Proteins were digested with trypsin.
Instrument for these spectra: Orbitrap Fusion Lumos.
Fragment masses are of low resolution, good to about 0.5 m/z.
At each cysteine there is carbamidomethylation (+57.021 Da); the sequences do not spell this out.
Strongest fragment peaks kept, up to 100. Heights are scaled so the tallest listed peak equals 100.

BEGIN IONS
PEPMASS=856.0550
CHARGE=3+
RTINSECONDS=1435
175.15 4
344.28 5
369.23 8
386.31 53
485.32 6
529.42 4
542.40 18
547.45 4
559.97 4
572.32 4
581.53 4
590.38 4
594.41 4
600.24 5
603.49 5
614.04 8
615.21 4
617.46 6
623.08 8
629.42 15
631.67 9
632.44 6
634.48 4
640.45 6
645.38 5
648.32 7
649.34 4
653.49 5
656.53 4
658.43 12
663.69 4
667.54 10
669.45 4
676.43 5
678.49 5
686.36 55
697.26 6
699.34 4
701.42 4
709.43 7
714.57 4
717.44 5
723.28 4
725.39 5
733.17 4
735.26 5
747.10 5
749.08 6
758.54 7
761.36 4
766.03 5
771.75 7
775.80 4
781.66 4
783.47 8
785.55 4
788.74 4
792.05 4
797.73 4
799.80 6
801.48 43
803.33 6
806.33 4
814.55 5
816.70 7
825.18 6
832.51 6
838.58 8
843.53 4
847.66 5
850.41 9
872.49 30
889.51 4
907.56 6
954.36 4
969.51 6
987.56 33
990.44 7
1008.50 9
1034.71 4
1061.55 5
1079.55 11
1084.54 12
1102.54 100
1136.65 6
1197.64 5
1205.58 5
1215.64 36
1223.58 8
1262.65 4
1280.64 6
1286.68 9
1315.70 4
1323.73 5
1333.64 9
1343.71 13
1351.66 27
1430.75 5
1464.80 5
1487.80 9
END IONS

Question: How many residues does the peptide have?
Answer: It contains 27 residues.

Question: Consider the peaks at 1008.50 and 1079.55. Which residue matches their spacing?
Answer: That is a gap of 71.05, so it matches alanine (A) (residue mass 71.04).

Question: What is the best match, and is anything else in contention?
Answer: TKDTTTSDGTAGSGAIDDADGSGVPNR (99%)

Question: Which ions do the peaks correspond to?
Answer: y11 (1102.54); y7 (686.36); y3 (386.31); y8 (801.48); y12 (1215.64); y10 (987.56); y9 (872.49); b15 (1351.66); y5 (542.40); y6 (629.42); y14 (1343.71); y11-H2O (1084.54); b11 (1079.55); b15-H2O++ (667.54); b10 (1008.50); b8 (850.41); b15-H2O (1333.64); y13 (1286.68); y16 (1487.80); y3-NH3 (369.23); b13 (1223.58); y8-H2O (783.47); b6 (648.32); y4 (485.32); b12 (1136.65); b14 (1280.64); y12-H2O (1197.64); y15 (1430.75); b16 (1464.80); b7-H2O (717.44); b13-H2O (1205.58); b15++ (676.43); b5 (547.45); b14-H2O (1262.65); y1 (175.15); b9-H2O (889.51); y7-NH3 (669.45)

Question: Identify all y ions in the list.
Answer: y1, y3, y4, y5, y6, y7, y8, y9, y10, y11, y12, y13, y14, y15 and y16.

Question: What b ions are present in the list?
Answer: b5, b6, b8, b10, b11, b12, b13, b14, b15 and b16.